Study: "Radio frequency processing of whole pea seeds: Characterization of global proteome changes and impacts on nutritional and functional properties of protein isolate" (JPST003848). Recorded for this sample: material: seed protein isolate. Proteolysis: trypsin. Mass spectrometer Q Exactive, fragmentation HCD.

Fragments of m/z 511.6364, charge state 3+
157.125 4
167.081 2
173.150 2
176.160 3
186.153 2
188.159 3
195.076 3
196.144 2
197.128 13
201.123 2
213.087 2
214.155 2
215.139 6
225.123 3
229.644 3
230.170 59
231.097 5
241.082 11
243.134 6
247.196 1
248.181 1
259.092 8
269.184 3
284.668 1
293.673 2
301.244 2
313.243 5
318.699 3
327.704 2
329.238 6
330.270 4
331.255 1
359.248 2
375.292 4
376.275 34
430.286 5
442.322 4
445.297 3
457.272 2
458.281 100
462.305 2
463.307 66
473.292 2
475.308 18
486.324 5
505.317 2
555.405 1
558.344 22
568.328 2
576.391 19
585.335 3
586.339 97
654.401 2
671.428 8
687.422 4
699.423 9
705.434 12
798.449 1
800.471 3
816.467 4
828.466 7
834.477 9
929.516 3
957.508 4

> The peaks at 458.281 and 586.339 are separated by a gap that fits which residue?
gap=128.058; residue=glutamine (Q); residue mass=128.059

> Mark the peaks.
  376.275 y1
  463.307 y2
  576.391 y3
  705.434 y4
  834.477 y5
  458.281 b1
  229.644 b1²⁺
  586.339 b2
  293.673 b2²⁺
  699.423 b3
  828.466 b4
  957.508 b5
  359.248 y1-NH3
  445.297 y2-H2O
  687.422 y4-H2O
  816.467 y5-H2O
  568.328 b2-H2O
  284.668 b2-H2O²⁺
  430.286 a1
  558.344 a2
  671.428 a3
  800.471 a4
  929.516 a5
  201.123 internal LS
  215.139 internal IE-CO
  225.123 internal IE-H2O
  231.097 internal EE-CO
  241.082 internal EE-H2O
  243.134 internal IE
  259.092 internal EE
  230.170 whole tag

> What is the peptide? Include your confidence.
(tmt)-K(succ)QIEELSK(tmt) (90%)

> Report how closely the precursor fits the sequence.
The mass error is +0.7 ppm, as the calculated m/z is 511.6360.

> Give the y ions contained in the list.
y1, y2, y3, y4 and y5.

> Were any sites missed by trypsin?
No site was missed.

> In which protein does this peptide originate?
Provicilin (P02855, Pisum sativum), residues 42 to 49; it is shared, with other genes numbering 4.